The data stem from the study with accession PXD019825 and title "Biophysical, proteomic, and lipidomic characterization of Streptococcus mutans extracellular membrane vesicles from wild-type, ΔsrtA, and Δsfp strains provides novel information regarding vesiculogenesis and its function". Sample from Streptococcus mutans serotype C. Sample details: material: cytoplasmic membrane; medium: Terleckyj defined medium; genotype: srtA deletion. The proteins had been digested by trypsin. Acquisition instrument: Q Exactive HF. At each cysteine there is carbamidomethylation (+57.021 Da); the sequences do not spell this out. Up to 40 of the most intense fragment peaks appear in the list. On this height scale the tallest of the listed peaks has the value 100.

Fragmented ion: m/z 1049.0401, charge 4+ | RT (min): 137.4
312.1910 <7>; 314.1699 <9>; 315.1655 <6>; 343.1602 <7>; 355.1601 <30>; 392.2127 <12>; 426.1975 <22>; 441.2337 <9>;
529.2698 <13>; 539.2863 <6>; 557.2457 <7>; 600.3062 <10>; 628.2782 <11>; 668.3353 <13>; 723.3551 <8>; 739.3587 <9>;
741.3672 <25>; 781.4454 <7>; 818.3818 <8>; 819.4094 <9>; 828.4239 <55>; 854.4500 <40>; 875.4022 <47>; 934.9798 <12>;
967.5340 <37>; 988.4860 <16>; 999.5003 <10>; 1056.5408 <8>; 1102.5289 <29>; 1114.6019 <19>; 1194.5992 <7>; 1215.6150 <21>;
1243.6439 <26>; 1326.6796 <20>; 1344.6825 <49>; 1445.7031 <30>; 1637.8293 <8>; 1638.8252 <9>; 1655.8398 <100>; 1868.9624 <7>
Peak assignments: {"1655.8398": "y16", "828.4239": "y16^2", "1344.6825": "b12", "875.4022": "y9", "854.4500": "b8", "967.5340": "b9", "1445.7031": "y14", "355.1601": "int(PQE)", "1102.5289": "y11", "1243.6439": "b11", "741.3672": "b7", "426.1975": "int(PQEA)", "1215.6150": "y12", "1326.6796": "b12-H2O", "1114.6019": "b10", "988.4860": "y10", "529.2698": "y5", "934.9798": "y19^2", "392.2127": "y4", "628.2782": "b6", "600.3062": "y6", "999.5003": "y20^2", "1638.8252": "y16-NH3", "314.1699": "int(EAL)", "441.2337": "int(PITE)", "818.3818": "y8", "723.3551": "y14^2", "1637.8293": "y16-H2O", "312.1910": "int(PIT)", "343.1602": "int(EGGV)", "557.2457": "b5", "1868.9624": "y19"}
Candidates:
1. FGNTHALILFETPQEALEAIEGGVPITELNIGSMAHSTGK, very high
Formula: C186H294N48O60S | Calculated mass: 4192.1151 Da | Mass error: +3.9 ppm | Intensity explained: 91% | Bonds covered: 20 of 39 | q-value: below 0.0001 | Residues the ladder does not order: F1-H5, P13-I20, G22-V24, P25-I26, T27-E28, S33-M34, S37-K40